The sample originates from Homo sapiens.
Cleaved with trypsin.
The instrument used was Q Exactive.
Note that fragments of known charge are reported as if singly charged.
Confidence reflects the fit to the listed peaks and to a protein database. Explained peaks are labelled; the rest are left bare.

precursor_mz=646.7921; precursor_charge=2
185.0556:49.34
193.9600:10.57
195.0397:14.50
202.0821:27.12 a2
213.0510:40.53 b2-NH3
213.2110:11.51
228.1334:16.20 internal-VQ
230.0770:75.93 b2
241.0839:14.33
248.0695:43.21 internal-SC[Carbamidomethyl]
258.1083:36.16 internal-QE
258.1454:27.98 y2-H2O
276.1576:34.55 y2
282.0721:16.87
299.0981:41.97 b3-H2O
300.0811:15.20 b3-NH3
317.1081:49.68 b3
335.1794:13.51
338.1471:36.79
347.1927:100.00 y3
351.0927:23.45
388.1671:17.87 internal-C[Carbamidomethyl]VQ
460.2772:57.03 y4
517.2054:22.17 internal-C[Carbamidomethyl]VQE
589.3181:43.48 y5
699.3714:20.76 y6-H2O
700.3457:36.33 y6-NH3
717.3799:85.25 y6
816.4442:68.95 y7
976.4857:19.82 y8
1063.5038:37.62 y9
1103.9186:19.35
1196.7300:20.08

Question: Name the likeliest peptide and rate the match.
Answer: DNSC[Carbamidomethyl]VQEIAEK
ID confidence: 99%

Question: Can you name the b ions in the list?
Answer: b2 and b3.

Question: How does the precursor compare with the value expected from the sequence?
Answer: The mass error is -1.4 ppm, as the calculated m/z is 646.7930.